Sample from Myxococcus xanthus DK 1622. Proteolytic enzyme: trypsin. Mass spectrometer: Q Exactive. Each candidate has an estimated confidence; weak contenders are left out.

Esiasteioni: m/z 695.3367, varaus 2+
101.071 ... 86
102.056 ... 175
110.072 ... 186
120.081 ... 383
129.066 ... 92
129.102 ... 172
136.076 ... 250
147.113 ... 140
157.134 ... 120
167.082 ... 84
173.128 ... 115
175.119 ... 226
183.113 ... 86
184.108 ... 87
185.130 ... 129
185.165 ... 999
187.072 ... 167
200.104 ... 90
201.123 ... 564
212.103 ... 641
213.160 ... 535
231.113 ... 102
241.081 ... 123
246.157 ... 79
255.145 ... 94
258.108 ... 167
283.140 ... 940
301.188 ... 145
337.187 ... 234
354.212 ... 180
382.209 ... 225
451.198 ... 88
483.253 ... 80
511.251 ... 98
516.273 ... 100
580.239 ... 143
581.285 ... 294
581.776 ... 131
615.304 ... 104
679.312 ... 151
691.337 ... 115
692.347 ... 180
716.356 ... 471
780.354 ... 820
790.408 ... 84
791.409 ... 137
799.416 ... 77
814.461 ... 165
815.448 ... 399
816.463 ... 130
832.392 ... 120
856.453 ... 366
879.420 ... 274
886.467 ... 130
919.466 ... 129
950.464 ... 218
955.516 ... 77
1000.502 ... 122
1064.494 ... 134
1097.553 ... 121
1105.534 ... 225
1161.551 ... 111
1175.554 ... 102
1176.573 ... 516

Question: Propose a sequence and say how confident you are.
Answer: DLPNAVTVEEM[Oxidation]R, probability 99%

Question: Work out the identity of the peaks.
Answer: y1 = 175.119, y3 = 451.198, y4 = 580.239, y5 = 679.312, y6 = 780.354, y7 = 879.420, y8 = 950.464, y9 = 1064.494, y10 = 1161.551, y10(2+) = 581.285, b5 = 511.251, y6-CH4SO = 716.356, y8-CH4SO = 886.467, y9-CH4SO = 1000.502, y10-CH4SO = 1097.553, a2 = 201.123, a5 = 483.253, PNA internal = 283.140, PNAV internal = 382.209, imm(E) = 102.056

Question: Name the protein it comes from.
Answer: Mutual gliding-motility protein MglA (mglA, Q1DB04), residues 144 to 155.